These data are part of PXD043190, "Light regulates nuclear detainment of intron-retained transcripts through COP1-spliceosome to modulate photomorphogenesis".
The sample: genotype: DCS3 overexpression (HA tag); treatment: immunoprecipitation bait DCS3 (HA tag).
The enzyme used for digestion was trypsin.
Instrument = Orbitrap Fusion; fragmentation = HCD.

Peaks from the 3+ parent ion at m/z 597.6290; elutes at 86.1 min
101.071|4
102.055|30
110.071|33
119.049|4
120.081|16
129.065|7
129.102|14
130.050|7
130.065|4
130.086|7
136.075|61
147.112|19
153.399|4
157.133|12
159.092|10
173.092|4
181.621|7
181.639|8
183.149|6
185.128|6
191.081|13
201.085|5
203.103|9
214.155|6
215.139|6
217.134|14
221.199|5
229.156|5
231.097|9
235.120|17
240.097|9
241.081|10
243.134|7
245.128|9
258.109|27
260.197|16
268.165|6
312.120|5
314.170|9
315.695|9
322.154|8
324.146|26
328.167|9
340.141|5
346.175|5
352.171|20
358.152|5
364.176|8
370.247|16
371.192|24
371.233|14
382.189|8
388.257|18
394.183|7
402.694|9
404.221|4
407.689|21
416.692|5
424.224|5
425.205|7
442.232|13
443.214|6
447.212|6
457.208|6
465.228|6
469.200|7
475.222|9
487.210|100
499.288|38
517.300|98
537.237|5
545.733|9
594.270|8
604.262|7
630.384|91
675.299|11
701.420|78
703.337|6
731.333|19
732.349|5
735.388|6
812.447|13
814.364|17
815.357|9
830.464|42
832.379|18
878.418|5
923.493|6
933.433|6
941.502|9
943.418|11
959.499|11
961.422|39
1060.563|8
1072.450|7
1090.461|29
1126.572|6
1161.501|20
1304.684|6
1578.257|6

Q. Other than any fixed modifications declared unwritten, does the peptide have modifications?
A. None.

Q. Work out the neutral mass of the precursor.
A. A neutral mass of 1789.865 Da follows from (m/z − 1.00728) × 3.

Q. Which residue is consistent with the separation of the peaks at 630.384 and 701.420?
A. Taking the difference yields 71.036, in agreement with alanine (A), residue mass 71.037.

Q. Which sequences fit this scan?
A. YWHPFTEEAIEQIK
Reliability: 99%

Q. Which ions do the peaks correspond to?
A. 147.112 y1 +K; 260.197 y2 +I; 388.257 y3 +Q; 517.300 y4 +E; 630.384 y5 +I; 315.695 y5²⁺; 701.420 y6 +A; 830.464 y7 +E; 959.499 y8 +E; 1060.563 y9 +T; 1304.684 y11 +PF; 487.210 b3 +YWH; 731.333 b5 +PF; 832.379 b6 +T; 416.692 b6²⁺; 961.422 b7 +E; 1090.461 b8 +E; 545.733 b8²⁺; 1161.501 b9 +A; 129.102 y1-H2O; 130.086 y1-NH3; 370.247 y3-H2O; 371.233 y3-NH3; 499.288 y4-H2O; 812.447 y7-H2O; 941.502 y8-H2O; 469.200 b3-H2O; 814.364 b6-H2O; 407.689 b6-H2O²⁺; 943.418 b7-H2O; 1072.450 b8-H2O; 322.154 a2; 703.337 a5; 933.433 a7; 157.133 internal AI-CO; 173.092 internal EA-CO; 185.128 internal AI; 201.085 internal EA; 203.103 internal TE-CO; 215.139 internal IE-CO; 217.134 internal PF-CO; 231.097 internal TE; 235.120 internal HP; 240.097 internal EQ-H2O; 243.134 internal IE; 245.128 internal PF; 258.109 internal EQ; 314.170 internal EAI; 324.146 internal WH; 328.167 internal PFT-H2O; 346.175 internal PFT; 371.192 internal IEQ; 382.189 internal HPF; 442.232 internal AIEQ; 443.214 internal EEAI; 475.222 internal PFTE; 604.262 internal PFTEE; 675.299 internal PFTEEA; 101.071 imm Q; 102.055 imm E; 110.071 imm H; 120.081 imm F; 136.075 imm Y; 159.092 imm W

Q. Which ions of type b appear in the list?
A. b3, b5, b6, b7, b8 and b9.